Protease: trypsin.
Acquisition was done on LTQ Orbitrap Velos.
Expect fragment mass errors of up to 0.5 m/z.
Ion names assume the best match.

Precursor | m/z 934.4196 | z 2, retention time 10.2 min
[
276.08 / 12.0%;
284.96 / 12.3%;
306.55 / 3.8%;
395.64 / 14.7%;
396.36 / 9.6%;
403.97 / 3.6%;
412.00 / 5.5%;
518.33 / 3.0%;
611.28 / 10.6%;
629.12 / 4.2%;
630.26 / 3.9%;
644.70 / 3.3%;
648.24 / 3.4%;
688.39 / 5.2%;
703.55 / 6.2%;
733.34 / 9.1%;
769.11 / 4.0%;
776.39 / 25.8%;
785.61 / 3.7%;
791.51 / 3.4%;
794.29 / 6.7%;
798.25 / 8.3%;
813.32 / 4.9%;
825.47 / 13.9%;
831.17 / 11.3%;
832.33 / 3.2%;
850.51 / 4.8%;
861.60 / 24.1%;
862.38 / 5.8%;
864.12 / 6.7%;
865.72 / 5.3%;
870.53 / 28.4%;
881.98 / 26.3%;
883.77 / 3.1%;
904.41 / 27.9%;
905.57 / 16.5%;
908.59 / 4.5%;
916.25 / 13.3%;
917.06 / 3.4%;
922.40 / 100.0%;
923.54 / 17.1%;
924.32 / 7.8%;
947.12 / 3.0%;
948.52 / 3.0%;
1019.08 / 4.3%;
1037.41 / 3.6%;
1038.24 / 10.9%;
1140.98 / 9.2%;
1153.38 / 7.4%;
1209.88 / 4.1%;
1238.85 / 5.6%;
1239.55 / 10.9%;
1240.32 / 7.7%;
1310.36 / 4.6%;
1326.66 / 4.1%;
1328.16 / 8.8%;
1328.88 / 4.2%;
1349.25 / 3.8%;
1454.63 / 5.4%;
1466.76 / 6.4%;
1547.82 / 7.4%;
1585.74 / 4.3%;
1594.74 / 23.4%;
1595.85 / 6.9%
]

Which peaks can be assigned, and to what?
688.39 -> y5 | 825.47 -> y6 +H | 922.40 -> y7 +P | 1037.41 -> y8 +D | 1239.55 -> y10 +SD | 1454.63 -> y12 +SQ | 865.72 -> y14++ +FE | 284.96 -> b2 +HF | 629.12 -> b5 +ESQ | 831.17 -> b7 +SD | 861.60 -> b14++ | 904.41 -> y7-H2O | 813.32 -> b7-H2O | 1310.36 -> b11-NH3 | 611.28 -> b5-H2O or y10-H2O++ | 832.33 -> b7 M+1 | 905.57 -> y7-H2O M+1 | 923.54 -> y7 M+1

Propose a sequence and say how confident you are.
HFESQSDDPHFHEKK
Confidence in the match: 0.90
Not ruled out: none

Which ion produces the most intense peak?
m/z 922.40 is due to y7, that is, the last 7 residues (PHFHEKK), charge 1+.